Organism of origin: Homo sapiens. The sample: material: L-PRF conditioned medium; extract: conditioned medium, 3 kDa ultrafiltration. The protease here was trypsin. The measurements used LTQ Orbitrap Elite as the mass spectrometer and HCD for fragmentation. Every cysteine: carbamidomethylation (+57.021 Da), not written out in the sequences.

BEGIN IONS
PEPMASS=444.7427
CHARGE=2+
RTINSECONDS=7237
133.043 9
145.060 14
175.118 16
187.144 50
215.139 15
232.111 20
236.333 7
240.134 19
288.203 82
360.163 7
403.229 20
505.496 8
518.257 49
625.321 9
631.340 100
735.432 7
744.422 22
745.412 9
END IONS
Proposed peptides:
#1 GVTLDDIR 99%
Modifications: none; Calculated mass: 887.4712 Da; Precursor error: -0.4 ppm; Protein match: Serine/threonine-protein phosphatase 5 (PPP5C, P53041); Position in protein: 360-367; Taxon: Homo sapiens
Ion assignments:
175.12  y1
187.14  internal TL-CO
215.14  internal TL
240.13  b3-H2O
288.20  y2
403.23  y3
518.26  y4
631.34  y5